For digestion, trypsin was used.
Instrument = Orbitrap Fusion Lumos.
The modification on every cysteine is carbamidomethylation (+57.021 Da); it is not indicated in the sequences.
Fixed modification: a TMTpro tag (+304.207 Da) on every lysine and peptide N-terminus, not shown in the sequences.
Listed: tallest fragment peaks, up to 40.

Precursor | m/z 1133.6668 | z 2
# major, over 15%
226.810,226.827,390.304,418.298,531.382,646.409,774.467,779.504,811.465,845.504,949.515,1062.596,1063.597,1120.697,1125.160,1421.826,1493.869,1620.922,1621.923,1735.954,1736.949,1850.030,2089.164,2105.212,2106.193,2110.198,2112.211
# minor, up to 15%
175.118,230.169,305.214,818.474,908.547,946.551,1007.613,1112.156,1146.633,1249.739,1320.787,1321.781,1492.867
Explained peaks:
  175.118 y1
  779.504 y4
  908.547 y5
  1007.613 y6
  1120.697 y7
  1249.739 y8
  1320.787 y9
  1421.826 y10
  1492.867 y11
  1620.922 y12
  1735.954 y13
  418.298 b1
  531.382 b2
  646.409 b3
  774.467 b4
  845.504 b5
  946.551 b6
  1146.633 b8
  390.304 a1
  1125.160 precursor-NH3²⁺
  305.214 whole tag
  1321.781 y9+i
  1493.869 y11+i
  1621.923 y12+i
  1736.949 y13+i
Call: LIDQATAEIVETAKR (99%)
Formula: C87[13C]14H174N22[15N]4O31 | Calculated mass: 2265.3189 Da | Intensity explained: 59% | Bonds covered: 12 of 14 | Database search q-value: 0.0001 | Neutral mass: 2265.319 Da | Stretches of unproven order: T12-K14